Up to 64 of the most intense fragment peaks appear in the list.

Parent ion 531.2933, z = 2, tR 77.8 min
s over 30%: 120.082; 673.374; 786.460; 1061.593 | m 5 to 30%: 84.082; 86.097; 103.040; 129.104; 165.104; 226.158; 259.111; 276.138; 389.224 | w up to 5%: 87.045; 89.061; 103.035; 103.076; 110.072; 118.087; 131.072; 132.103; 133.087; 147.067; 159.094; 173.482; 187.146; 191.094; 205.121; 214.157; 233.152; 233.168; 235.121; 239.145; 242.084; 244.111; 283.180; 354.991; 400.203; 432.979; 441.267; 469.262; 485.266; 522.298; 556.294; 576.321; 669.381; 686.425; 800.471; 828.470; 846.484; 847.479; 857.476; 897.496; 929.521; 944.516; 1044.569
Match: FQIPKGWSV
Assignment confidence: 0.99
Modifications: none; Formula: C52H76N12O12; Theoretical neutral mass: 1060.5706 Da; Precursor mass error: +1.4 ppm; Intensity explained: 75%; Bond coverage: 5 of 8; Species: Homo sapiens; Observed mass: 1060.572 Da; Order not fixed by the main ion series: F1-Q2, K5-W7
Labelled peaks: 84.082 = imm K-NH3 | 86.097 = imm L/I | 118.087 = y1 | 120.082 = imm F | 159.094 = imm W | 205.121 = y2 | 226.158 = PK internal | 244.111 = GW internal | 259.111 = b2-NH3 | 276.138 = b2 | 283.180 = PKG internal | 389.224 = b3 | 469.262 = PKGW internal | 522.298 = p-H2O^2 | 556.294 = PKGWS internal | 576.321 = y5 | 673.374 = y6 | 786.460 = y7 | 857.476 = b7 | 897.496 = y8-NH3 | 944.516 = b8 | 1061.593 = p

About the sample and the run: organism=Homo sapiens. Experimental condition: run type: fraction series; strain: SK-N-MC expressing HLA-A*02:01; material: cells; health: Ewing sarcoma; treatment: untreated; extract: HLA class I peptides (bb7.2 immunoprecipitation); fraction: 9. Protease: none. The spectra were recorded on Orbitrap Fusion.